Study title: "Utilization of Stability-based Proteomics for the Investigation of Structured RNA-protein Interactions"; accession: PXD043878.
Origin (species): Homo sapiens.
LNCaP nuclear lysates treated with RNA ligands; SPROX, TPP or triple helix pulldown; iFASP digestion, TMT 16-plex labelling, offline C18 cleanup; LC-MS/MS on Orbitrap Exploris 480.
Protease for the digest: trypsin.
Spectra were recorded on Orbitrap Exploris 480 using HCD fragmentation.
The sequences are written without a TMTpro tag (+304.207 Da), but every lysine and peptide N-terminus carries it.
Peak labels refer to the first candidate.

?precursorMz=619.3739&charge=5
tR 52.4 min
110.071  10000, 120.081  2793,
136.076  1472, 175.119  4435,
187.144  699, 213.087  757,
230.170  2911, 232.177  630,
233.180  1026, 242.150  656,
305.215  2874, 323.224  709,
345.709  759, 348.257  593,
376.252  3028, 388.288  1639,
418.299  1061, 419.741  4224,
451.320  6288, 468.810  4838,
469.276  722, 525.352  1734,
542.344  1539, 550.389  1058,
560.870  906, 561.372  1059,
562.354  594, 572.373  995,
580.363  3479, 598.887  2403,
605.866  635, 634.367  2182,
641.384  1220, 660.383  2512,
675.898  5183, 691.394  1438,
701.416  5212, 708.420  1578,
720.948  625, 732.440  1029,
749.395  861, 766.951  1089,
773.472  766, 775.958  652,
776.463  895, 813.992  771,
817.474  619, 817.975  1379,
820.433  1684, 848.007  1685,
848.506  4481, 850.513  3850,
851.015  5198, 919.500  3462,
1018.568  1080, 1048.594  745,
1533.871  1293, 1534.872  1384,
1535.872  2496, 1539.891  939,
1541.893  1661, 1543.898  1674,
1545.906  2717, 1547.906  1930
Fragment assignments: y1 at 451.32, y2 at 550.39, b8^2 at 605.87, b9^2 at 641.38, b11 at 1541.89, imm. H at 110.07, intact tag at 305.22
ID: RLDLVHTAALM(ox)LDKNNLVK
Estimated probability: 70%
Neutral mass: 3091.833 Da